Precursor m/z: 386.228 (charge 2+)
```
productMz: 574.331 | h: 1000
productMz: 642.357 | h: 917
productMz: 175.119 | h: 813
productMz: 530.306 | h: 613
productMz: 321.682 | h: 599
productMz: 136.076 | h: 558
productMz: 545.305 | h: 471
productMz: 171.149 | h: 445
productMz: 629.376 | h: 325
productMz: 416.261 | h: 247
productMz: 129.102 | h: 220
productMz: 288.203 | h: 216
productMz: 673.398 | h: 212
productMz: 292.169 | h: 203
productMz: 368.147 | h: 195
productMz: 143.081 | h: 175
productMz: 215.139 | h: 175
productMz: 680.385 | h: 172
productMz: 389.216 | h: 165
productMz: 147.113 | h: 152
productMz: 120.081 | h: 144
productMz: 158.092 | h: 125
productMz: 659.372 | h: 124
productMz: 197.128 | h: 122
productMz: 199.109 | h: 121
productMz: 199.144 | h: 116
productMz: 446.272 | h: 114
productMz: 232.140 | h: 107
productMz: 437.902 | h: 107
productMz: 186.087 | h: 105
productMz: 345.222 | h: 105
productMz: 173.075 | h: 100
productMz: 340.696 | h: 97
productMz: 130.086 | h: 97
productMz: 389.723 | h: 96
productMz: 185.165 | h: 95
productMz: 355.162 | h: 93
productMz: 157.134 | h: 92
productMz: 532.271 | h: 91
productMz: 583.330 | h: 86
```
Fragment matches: 175.119 -> y1, 232.140 -> y2, 345.222 -> y3, 530.306 -> y5, 629.376 -> y6, 143.081 -> b2, 158.092 -> y1-17
Hits:
1) AAVGQLGR - 95%
Share of listed intensity explained: 23% | Backbone bonds with an ion: 5 of 7 | Protein's organism: Homo sapiens | Cleavage: one end was not made by the enzyme

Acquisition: The sample originates from Homo sapiens. Sample details: strain: HBMEC (human brain microvascular endothelial cells). Digestion enzyme: trypsin. Measured on Q Exactive HF (HCD).